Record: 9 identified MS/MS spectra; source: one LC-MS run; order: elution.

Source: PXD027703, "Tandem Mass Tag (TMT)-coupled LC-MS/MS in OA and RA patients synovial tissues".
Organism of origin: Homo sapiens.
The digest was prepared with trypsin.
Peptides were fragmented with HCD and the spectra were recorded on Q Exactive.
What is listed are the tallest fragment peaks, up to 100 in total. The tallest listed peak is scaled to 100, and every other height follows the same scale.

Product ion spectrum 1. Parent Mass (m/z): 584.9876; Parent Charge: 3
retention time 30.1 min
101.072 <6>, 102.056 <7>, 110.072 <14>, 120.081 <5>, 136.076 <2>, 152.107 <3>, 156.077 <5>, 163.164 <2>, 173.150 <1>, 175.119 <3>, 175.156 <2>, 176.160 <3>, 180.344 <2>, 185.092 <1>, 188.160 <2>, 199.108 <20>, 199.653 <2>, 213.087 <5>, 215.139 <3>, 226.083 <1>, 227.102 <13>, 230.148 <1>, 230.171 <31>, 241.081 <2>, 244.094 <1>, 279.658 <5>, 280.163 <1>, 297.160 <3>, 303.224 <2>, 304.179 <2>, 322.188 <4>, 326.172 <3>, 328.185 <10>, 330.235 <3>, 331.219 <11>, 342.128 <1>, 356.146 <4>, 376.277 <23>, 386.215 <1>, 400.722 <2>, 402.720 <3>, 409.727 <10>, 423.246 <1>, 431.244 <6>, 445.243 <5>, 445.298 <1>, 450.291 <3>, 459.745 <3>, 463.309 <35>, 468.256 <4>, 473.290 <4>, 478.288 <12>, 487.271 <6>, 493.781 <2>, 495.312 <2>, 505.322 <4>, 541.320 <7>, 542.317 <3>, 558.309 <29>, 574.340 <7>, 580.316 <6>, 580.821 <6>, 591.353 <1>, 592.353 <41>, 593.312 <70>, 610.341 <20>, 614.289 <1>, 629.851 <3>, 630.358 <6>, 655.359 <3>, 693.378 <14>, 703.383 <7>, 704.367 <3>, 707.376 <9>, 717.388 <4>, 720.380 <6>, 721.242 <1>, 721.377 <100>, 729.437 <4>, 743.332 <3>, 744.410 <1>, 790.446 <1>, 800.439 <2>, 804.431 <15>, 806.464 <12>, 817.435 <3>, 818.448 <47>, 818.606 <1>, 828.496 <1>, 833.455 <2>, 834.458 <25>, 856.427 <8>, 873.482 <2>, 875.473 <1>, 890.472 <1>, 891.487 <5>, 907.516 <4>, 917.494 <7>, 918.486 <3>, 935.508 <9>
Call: [TMT6plex]-TFDQLTPEESK[TMT6plex] (confident, 99%)
Precursor mass error: +3.6 ppm
Explained intensity: 67%
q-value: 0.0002
Organism: Homo sapiens
Fragment annotation: Q immonium at 101.072 | E immonium at 102.056 | F immonium at 120.081 | internal-TP at 199.108 | internal-LT at 215.139 | internal-PE at 227.102 | tag ion at 230.171 | internal-DQ at 244.094 | a1 at 303.224 | b1 at 331.219 | internal-PEE at 356.146 | y1 at 376.277 | y5-H2O++ at 400.722 | y5++ at 409.727 | y2-H2O at 445.298 | a2 at 450.291 | y2 at 463.309 | b2 at 478.288 | y3-H2O at 574.340 | y8++ at 580.821 | y3 at 592.353 | b3 at 593.312 | a4 at 693.378 | y4-H2O at 703.383 | y4-NH3 at 704.367 | b4 at 721.377 | y5-H2O at 800.439 | a5 at 806.464 | b5-NH3 at 817.435 | y5 at 818.448 | b5 at 834.458 | a6 at 907.516 | b6-H2O at 917.494 | b6-NH3 at 918.486 | b6 at 935.508

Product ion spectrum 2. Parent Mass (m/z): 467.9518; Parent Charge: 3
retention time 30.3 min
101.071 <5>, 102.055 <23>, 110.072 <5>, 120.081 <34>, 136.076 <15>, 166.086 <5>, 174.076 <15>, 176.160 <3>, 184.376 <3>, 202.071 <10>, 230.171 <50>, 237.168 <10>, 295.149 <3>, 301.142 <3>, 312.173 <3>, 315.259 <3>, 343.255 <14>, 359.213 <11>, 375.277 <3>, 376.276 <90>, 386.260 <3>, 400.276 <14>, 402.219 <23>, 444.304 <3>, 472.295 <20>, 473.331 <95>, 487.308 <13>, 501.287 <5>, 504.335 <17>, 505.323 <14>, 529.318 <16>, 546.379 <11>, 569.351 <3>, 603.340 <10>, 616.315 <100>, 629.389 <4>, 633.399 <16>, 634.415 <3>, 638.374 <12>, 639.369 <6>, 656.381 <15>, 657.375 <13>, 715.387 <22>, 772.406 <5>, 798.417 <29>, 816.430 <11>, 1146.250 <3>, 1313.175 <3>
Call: [TMT6plex]-GDVDVTLPK[TMT6plex] (probable, 95%)
Precursor mass error: +3.9 ppm
Explained intensity: 55%
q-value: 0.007
Organism: Homo sapiens
Fragment annotation: tag ion at 230.171 | y2++ at 237.168 | y1 at 376.276 | b2 at 402.219 | y2 at 473.331 | b3 at 501.287 | b4 at 616.315 | b5 at 715.387 | b6-H2O at 798.417 | b6 at 816.430

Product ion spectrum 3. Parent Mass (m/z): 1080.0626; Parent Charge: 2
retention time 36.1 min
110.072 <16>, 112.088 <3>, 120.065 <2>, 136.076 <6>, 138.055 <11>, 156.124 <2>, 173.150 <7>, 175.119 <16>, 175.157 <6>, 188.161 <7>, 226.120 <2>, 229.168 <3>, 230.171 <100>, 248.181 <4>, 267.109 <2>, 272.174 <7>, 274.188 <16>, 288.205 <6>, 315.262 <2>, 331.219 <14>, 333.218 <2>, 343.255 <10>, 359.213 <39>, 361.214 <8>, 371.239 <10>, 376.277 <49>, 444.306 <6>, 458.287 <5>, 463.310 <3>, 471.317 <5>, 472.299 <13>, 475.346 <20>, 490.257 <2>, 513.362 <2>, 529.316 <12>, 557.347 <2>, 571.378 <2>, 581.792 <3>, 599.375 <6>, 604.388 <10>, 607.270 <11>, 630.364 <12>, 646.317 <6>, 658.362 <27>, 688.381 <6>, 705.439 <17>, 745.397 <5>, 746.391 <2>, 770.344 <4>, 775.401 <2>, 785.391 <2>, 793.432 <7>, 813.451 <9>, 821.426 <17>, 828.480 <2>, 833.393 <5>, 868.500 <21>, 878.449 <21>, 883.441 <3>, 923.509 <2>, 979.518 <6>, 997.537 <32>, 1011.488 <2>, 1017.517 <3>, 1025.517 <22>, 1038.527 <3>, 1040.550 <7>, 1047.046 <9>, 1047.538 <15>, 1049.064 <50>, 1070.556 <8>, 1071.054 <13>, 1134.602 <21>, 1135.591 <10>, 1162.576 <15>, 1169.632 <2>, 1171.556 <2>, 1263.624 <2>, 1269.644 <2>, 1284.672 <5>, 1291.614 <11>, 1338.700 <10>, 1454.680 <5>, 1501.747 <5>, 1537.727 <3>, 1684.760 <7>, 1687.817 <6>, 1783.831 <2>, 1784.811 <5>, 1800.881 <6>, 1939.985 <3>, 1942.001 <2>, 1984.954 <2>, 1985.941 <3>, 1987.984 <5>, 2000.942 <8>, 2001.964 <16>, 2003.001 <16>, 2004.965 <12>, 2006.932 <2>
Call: [TMT6plex]-ELGEYGFHEYTEVK[TMT6plex] (confident, 99%)
Precursor mass error: +5.5 ppm
Explained intensity: 58%
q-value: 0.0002
Organism: Homo sapiens
Fragment annotation: H immonium at 110.072 | Y immonium at 136.076 | tag ion at 230.171 | internal-HE at 267.109 | a1 at 331.219 | b1 at 359.213 | y1 at 376.277 | a2 at 444.306 | b2 at 472.299 | y2 at 475.346 | b3 at 529.316 | b8++ at 581.792 | y3 at 604.388 | a4 at 630.364 | b9++ at 646.317 | b4 at 658.362 | y4 at 705.439 | a5 at 793.432 | b5 at 821.426 | y5 at 868.500 | b6 at 878.449 | y6 at 997.537 | b7 at 1025.517 | p-H2O++ at 1071.054 | y7 at 1134.602 | b8 at 1162.576 | a9 at 1263.624 | b9 at 1291.614 | y9 at 1338.700 | b10 at 1454.680 | y10 at 1501.747 | b11-H2O at 1537.727 | b12 at 1684.760 | y12 at 1687.817 | b13 at 1783.831

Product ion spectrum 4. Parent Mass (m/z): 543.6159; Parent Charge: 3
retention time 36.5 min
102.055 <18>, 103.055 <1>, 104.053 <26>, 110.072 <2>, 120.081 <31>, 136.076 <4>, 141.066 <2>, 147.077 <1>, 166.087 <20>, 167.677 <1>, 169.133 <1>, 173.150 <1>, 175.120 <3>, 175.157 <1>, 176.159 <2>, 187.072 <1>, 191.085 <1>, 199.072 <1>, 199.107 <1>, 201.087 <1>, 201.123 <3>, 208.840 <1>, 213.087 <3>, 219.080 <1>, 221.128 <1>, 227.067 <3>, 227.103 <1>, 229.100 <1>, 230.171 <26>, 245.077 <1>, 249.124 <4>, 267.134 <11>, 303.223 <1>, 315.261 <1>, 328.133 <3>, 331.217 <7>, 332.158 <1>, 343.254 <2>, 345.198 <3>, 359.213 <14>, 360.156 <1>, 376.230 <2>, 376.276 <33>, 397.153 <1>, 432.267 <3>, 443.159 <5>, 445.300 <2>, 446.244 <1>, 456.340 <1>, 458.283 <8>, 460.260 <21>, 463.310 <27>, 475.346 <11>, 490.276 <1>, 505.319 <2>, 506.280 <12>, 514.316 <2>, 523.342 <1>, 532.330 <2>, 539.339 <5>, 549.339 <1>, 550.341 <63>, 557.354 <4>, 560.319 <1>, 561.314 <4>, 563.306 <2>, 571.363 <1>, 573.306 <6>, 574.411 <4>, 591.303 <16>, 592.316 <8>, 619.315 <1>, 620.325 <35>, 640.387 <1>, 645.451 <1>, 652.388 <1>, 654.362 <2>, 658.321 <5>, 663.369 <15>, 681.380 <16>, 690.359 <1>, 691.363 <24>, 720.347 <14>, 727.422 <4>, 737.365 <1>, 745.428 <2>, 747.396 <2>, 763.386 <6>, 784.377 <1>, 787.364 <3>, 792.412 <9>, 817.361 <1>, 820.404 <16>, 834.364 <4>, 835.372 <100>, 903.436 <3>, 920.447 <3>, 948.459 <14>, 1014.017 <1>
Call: [TMT6plex]-TEMEDLMSSK[TMT6plex] (confident, 99%)
Precursor mass error: +3.4 ppm
Explained intensity: 55%
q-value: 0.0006
Organism: Homo sapiens
Fragment annotation: E immonium at 102.055 | M immonium at 104.053 | internal-MS-CO at 191.085 | internal-MS at 219.080 | internal-ED-H2O at 227.067 | tag ion at 230.171 | internal-ED at 245.077 | a1 at 303.223 | b1 at 331.217 | y1 at 376.276 | a2 at 432.267 | y2-H2O at 445.300 | y6-H2O++ at 446.244 | b2 at 460.260 | y2 at 463.310 | y3-H2O at 532.330 | y3 at 550.341 | a3 at 563.306 | b3 at 591.303 | y4-H2O at 663.369 | y4 at 681.380 | b4 at 720.347 | b5-H2O at 817.361 | b5 at 835.372 | b6 at 948.459

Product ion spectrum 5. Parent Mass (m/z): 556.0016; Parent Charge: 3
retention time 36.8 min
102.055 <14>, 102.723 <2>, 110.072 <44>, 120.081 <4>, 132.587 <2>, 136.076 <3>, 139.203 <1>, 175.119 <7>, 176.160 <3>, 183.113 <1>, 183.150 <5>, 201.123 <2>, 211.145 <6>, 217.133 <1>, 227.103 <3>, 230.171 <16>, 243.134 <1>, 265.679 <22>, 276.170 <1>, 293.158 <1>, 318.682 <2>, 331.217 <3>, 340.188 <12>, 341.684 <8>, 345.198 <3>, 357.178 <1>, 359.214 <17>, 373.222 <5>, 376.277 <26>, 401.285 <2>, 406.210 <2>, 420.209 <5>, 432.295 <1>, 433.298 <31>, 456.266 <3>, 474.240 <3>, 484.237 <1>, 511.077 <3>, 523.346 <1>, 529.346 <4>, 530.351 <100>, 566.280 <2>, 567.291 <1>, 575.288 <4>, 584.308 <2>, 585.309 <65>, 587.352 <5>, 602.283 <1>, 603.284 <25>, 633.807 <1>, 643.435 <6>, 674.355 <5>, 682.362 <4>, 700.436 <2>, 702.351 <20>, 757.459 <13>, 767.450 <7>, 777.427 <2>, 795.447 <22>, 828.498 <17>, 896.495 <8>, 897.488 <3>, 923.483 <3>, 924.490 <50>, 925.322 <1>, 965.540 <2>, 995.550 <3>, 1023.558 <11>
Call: [TMT6plex]-EPEPLEVLPGK[TMT6plex] (confident, 99%)
Precursor mass error: +4.5 ppm
Explained intensity: 66%
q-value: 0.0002
Organism: Homo sapiens
Fragment annotation: E immonium at 102.055 | internal-PL-CO at 183.150 | internal-PL at 211.145 | internal-PE at 227.103 | tag ion at 230.171 | internal-LE at 243.134 | y3++ at 265.679 | a1 at 331.217 | internal-EPL at 340.188 | b1 at 359.214 | y1 at 376.277 | y2 at 433.298 | b2 at 456.266 | y3 at 530.351 | internal-PEPLE at 566.280 | b3 at 585.309 | y4 at 643.435 | b4 at 682.362 | a5 at 767.450 | b5 at 795.447 | a6 at 896.495 | b6 at 924.490 | b7 at 1023.558
Probably co-isolated: [TMT6plex]-DEEVHAGLGELLR (3+), giving y1 at 175.119 | y3 at 401.285 | b2 at 474.240 | y5 at 587.352 | b3 at 603.284 | y6 at 700.436 | b4 at 702.351 | y7 at 757.459 | y8 at 828.498

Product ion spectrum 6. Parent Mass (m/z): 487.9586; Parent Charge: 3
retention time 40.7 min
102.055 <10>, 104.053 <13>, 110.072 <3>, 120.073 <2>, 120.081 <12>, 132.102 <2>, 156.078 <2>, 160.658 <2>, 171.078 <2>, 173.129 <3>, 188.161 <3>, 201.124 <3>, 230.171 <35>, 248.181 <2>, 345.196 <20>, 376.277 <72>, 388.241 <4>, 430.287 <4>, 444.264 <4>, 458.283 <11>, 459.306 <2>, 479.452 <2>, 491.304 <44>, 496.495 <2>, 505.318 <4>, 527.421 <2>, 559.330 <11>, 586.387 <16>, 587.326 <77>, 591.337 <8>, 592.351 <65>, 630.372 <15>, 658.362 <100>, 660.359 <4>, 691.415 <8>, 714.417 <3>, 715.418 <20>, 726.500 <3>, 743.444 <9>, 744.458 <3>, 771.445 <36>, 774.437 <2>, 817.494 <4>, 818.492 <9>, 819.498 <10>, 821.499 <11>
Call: [TMT6plex]-DLEALVTDK[TMT6plex] (confident, 99%)
Precursor mass error: +3.3 ppm
Explained intensity: 74%
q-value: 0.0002
Organism: Homo sapiens
Fragment annotation: E immonium at 102.055 | internal-VT-CO at 173.129 | internal-VT at 201.124 | tag ion at 230.171 | b1 at 345.196 | y1 at 376.277 | a2 at 430.287 | b2 at 458.283 | y2 at 491.304 | b3 at 587.326 | y3 at 592.351 | a4 at 630.372 | b4 at 658.362 | y4 at 691.415 | b5 at 771.445

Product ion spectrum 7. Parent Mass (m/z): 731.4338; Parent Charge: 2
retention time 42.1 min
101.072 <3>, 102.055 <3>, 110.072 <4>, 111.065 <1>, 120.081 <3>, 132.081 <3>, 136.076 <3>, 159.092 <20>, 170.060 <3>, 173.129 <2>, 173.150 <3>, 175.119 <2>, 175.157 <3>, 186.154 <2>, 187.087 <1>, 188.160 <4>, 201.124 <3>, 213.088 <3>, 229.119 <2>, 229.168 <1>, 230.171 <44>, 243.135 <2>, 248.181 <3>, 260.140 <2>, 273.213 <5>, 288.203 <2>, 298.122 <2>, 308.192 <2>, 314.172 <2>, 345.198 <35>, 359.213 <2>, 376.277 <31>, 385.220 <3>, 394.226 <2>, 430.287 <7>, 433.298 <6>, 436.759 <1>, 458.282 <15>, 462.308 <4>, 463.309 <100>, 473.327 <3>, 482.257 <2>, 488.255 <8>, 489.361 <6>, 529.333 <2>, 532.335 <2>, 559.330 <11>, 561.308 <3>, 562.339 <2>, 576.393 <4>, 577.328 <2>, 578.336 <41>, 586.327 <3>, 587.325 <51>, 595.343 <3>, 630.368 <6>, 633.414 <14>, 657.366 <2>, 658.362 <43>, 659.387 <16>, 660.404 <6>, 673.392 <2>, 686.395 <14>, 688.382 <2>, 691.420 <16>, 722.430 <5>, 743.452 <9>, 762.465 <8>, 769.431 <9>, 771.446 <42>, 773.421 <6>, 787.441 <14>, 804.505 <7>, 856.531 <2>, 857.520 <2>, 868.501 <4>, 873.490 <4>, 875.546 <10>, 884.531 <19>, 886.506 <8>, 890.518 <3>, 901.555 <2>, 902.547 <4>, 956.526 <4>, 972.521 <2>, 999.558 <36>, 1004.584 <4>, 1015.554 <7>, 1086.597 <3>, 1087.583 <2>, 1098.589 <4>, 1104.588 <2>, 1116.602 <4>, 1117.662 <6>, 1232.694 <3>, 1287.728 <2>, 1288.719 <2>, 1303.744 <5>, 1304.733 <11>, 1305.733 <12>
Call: [TMT6plex]-DLEALVTDK[TMT6plex] (confident, 99%)
Precursor mass error: +2.6 ppm
Explained intensity: 39%
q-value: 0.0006
Organism: Homo sapiens
Fragment annotation: E immonium at 102.055 | tag ion at 230.171 | internal-LEA at 314.172 | b1 at 345.198 | y1 at 376.277 | a2 at 430.287 | b2 at 458.282 | b3 at 587.325 | a4 at 630.368 | b4 at 658.362 | y4 at 691.420 | p-H2O++ at 722.430 | a5 at 743.452 | b5 at 771.446 | y5 at 804.505 | y6 at 875.546 | y7 at 1004.584 | b8 at 1086.597 | y8 at 1117.662
Probably co-isolated: [TMT6plex]-EEVVTVETWQEGSLK[TMT6plex] (3+), giving b2 at 488.255 | y2 at 489.361 | y3 at 576.393 | y4 at 633.414 | b4 at 686.395 | b5 at 787.441 | b6 at 886.506 | y6 at 890.518 | b7 at 1015.554 | b8 at 1116.602

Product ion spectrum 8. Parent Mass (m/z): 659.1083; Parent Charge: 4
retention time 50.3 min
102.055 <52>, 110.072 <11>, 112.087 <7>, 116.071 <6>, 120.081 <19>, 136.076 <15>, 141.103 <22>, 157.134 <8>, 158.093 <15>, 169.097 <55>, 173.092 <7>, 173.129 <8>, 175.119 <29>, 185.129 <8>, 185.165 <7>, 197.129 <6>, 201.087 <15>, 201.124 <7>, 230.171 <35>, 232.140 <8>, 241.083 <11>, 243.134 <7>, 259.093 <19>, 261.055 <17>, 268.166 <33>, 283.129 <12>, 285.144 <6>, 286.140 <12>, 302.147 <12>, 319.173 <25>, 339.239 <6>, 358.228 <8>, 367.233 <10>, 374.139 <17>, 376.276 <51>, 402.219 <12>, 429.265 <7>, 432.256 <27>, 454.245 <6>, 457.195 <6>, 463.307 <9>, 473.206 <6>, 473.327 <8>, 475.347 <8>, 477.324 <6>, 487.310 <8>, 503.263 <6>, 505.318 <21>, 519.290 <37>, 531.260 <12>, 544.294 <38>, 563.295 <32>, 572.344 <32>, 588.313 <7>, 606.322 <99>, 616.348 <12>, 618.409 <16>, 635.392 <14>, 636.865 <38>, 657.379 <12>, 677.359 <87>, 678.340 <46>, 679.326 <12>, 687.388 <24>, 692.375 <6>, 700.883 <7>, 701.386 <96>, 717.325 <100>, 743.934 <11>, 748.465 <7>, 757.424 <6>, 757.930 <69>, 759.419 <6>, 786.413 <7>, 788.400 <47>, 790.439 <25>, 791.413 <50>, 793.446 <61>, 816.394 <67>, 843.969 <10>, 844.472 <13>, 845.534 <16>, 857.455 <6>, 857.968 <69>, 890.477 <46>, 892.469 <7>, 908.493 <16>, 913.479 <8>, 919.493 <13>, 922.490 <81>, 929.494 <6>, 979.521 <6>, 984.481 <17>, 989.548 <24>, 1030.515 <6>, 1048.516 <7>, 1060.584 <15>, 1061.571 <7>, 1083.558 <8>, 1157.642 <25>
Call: [TMT6plex]-QADLEK[TMT6plex]EELAEELASSLSGR (confident, 99%)
Precursor mass error: +3.0 ppm
Explained intensity: 51%
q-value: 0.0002
Organism: Homo sapiens
Fragment annotation: E immonium at 102.055 | R-NH3 immonium at 112.087 | internal-LA-CO at 157.134 | y1-NH3 at 158.093 | internal-AE-CO at 173.092 | internal-SL-CO at 173.129 | y1 at 175.119 | internal-LA at 185.129 | internal-AE at 201.087 | internal-SL at 201.124 | tag ion at 230.171 | y2 at 232.140 | internal-EE-H2O at 241.083 | internal-LE at 243.134 | internal-EE at 259.093 | y3-NH3 at 302.147 | y3 at 319.173 | b1 at 358.228 | b2 at 429.265 | y4 at 432.256 | internal-EK[TMT6plex] at 487.310 | y5 at 519.290 | b3 at 544.294 | b6++ at 572.344 | y6-H2O at 588.313 | y6 at 606.322 | internal-EK[TMT6plex]E at 616.348 | b7++ at 636.865 | b4 at 657.379 | y7 at 677.359 | b8-H2O++ at 692.375 | b8++ at 701.386 | b9++ at 757.930 | y8 at 790.439 | b10++ at 793.446 | b11++ at 857.968 | b12-H2O++ at 913.479 | y9 at 919.493 | b12++ at 922.490 | y10-H2O at 1030.515

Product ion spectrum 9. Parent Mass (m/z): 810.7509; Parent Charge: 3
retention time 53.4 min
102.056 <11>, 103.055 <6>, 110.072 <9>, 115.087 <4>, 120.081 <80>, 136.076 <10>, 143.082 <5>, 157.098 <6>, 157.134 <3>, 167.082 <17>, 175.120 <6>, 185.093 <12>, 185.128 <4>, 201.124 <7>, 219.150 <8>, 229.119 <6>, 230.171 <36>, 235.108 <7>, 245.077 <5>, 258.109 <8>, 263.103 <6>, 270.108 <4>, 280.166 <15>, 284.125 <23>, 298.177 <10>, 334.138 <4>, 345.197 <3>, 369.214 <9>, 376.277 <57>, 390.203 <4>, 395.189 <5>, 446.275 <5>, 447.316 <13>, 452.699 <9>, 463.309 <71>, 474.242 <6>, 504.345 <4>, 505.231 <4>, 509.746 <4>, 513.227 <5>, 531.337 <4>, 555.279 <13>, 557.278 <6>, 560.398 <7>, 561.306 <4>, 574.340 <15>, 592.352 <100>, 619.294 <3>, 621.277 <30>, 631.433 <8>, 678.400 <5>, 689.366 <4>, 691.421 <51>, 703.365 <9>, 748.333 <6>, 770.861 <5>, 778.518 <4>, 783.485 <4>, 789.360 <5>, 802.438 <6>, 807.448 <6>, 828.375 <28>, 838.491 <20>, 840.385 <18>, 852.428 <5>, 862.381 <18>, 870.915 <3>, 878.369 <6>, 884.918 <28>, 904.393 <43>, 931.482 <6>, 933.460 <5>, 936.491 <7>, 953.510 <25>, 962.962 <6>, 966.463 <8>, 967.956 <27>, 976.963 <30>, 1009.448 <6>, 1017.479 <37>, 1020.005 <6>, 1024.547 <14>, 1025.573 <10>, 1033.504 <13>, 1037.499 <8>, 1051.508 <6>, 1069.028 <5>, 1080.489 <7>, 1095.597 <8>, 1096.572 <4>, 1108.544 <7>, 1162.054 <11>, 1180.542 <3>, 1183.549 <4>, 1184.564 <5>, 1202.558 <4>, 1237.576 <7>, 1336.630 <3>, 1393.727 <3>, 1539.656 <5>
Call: [TMT6plex]-TSLFEEDEEDDLFAIAK[TMT6plex] (confident, 99%)
Precursor mass error: +2.2 ppm
Explained intensity: 21%
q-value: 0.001
Organism: Homo sapiens
Fragment annotation: E immonium at 102.056 | F immonium at 120.081 | tag ion at 230.171 | y1 at 376.277 | y2 at 447.316 | b3 at 531.337 | y3 at 560.398 | y4 at 631.433 | b4 at 678.400 | y5 at 778.518 | b5 at 807.448 | b6 at 936.491 | b7-H2O at 1033.504 | b7 at 1051.508 | b8 at 1180.542 | b11 at 1539.656